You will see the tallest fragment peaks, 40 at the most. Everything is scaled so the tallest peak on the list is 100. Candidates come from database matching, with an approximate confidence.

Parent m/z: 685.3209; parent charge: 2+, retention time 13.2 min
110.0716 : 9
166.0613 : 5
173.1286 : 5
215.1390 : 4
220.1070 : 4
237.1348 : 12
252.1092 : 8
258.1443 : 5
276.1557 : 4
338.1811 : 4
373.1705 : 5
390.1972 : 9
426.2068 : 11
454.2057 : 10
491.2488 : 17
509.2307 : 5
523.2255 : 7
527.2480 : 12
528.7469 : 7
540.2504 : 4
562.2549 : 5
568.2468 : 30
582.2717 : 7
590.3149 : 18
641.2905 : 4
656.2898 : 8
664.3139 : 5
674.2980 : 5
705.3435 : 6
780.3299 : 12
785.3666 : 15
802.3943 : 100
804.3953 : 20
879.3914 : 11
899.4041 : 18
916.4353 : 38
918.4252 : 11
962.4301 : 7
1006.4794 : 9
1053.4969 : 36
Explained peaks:
ion	m/z
y2	276.1557
y3	390.1972
y4	491.2488
y5	590.3149
y6	705.3435
y7	802.3943
y8	916.4353
y9	1053.4969
y9++	527.2480
b4	454.2057
b5	568.2468
b7	780.3299
b8	879.3914
y2-H2O	258.1443
y3-NH3	373.1705
y7-NH3	785.3666
y8-NH3	899.4041
y10-H2O++	582.2717
b9-H2O	962.4301
a4	426.2068
a5	540.2504
internal-HN	252.1092
internal-PDVTNE	656.2898
imm H	110.0716
Peptide matches: {"STQHNPDVTNEK": "near certain"}
Theoretical neutral mass: 1368.6270 Da; Matched intensity: 78%; Backbone bonds with an ion: 8 of 11; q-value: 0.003; Protein match: S-adenosylmethionine synthase (PPAR00522_LOCUS7771, A0A7S0YBR9); Location: 197-208

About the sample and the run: In terms of species, the sample is from Polytomella sp. SAG 198.80. Sample conditions: strain: SAG 198.80; material: cells; medium: HBP medium with butyrate (1 gC/L); time: exponential growth phase. Protein digestion was performed with trypsin. Mass spectrometer used: Q Exactive HF.